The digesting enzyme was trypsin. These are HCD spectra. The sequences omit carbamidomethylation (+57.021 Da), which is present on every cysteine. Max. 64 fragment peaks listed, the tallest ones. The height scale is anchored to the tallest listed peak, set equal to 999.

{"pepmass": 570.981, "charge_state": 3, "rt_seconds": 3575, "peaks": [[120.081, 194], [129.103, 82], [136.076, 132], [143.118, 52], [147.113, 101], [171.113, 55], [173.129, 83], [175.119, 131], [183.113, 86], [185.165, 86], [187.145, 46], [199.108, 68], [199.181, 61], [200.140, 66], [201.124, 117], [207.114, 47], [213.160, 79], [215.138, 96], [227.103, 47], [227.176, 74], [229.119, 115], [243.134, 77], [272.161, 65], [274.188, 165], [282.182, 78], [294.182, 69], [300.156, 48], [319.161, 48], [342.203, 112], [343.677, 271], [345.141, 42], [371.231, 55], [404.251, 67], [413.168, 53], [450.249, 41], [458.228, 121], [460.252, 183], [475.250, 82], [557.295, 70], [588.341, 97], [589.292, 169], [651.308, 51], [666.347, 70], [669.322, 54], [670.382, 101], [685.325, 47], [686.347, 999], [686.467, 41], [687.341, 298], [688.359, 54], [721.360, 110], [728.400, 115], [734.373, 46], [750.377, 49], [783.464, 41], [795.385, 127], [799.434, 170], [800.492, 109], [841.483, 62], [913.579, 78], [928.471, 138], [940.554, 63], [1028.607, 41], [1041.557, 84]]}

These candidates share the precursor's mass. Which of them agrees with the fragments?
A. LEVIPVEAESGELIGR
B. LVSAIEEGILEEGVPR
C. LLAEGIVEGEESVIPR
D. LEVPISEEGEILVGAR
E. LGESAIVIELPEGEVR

LGESAIVIELPEGEVR, option E. Matched fragment ions of the b and y series: 5 for A, 7 for B, 3 for C, 4 for D and 14 for E.

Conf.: 0.99
Annotation: 686.347 y6; 343.677 y6^2; 460.252 y4; 799.434 y7; 589.292 y5; 274.188 y2; 928.471 y8; 175.119 y1; 458.228 b5; 201.124 int EV-28; 229.119 int EV; 342.203 int VIE; 670.382 b7; 215.138 int IE-28; 185.165 int IV-28; 1041.557 y9; 213.160 int IV; 243.134 int IE; 199.108 int PE-28; 272.161 a3; 171.113 b2; 371.231 int SAIV; 669.322 y6-17; 413.168 int PEGE; 143.118 a2; 300.156 b3; 227.103 int PE; 345.141 int GESA; 783.464 b8